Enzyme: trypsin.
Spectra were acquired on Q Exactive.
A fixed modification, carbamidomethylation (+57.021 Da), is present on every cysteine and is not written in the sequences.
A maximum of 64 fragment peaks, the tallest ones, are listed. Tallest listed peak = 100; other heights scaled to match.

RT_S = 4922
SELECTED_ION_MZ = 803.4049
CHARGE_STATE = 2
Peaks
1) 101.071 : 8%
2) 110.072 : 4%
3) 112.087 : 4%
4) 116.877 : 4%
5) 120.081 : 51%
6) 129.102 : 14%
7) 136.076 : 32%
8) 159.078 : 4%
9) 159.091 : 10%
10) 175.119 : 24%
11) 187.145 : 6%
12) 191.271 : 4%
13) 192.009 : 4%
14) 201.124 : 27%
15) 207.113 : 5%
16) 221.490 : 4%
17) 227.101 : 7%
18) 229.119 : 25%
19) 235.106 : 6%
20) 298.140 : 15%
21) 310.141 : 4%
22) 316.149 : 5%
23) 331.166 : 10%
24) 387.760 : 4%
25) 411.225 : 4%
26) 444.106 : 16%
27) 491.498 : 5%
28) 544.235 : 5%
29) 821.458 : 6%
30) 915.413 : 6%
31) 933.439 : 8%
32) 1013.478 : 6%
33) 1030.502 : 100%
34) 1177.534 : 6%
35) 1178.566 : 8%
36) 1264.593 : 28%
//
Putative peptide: IDISFPETSFFFR
Confidence: 90%
Monoisotopic mass: 1604.7875 Da
Precursor error: +4.8 ppm
Bonds covered: 5 of 12
From protein: AMP-dependent synthetase/ligase domain-containing protein (HMPREF9195_00713, A0AA87NSS9)
Residues: 480-492
Order not fixed by the main ion series: I1-D2, S4-F5, E7-F12
Labelled peaks: [(112.09, "imm R-NH3"), (120.08, "imm F"), (175.12, "y1"), (201.12, "a2"), (207.11, "SF-CO internal"), (227.10, "PE internal"), (229.12, "b2"), (235.11, "SF internal"), (298.14, "DIS-H2O internal"), (316.15, "DIS internal"), (411.23, "b4-H2O"), (933.44, "y7"), (1013.48, "y8-NH3"), (1030.50, "y8"), (1264.59, "y10")]